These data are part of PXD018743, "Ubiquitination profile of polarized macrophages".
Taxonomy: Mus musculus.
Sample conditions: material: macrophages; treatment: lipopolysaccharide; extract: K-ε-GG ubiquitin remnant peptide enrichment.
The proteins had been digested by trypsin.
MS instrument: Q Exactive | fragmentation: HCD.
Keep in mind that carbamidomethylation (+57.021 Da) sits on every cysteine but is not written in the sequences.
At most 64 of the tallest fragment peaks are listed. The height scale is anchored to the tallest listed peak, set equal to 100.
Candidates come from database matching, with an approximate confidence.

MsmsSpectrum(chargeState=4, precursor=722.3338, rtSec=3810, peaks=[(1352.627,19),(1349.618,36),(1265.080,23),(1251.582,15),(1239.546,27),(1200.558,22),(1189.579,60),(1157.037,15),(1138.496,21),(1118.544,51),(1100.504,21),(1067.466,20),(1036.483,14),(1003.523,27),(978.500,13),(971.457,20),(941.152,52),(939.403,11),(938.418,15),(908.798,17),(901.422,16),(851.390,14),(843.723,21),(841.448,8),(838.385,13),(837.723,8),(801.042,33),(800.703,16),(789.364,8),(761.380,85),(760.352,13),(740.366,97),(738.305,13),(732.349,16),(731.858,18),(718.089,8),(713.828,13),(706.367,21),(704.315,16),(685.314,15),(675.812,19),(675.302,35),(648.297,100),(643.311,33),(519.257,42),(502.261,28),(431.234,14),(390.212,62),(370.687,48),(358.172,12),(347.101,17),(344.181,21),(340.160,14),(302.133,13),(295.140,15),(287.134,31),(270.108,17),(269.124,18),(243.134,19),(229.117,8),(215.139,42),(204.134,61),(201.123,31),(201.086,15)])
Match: GQTAESLEEHNLDICADK(gg)IEEWGK
Assignment confidence: 99%
Lower-ranked matches: none in contention
PTMs: a diglycine remnant of ubiquitin on K18 | Chemical formula: C121H188N34O46S | Error: -2.7 ppm | Protein: NADPH oxidase 2 (Cybb, Q61093) | Position in protein: 230-253 | Organism: Mus musculus | Stretches of unproven order: G1-T3, H10-L12, G23-K24
Fragment assignments:
648.297 → y5
761.380 → y6
390.212 → y3
204.134 → y2
1189.579 → y9
1118.544 → y8
519.257 → y4
215.139 → int. LE-28
1349.618 → y10
675.302 → y10^2
801.042 → y19^3 13C
201.123 → int. SL
287.134 → b3
502.261 → y7^2
1003.523 → y7
1265.080 → y20^2
1200.558 → y19^2
1100.504 → y17^2
843.723 → y20^3
971.457 → y15^2
243.134 → int. LE
731.858 → y11^2
269.124 → b3-18
270.108 → b3-17
347.101 → int. CAD
800.703 → y19^3
1157.037 → y18^2
201.086 → int. AE
340.160 → b4-18
760.352 → b14-18^2
302.133 → int. TAE
358.172 → b4
229.117 → int. LD
789.364 → y12^2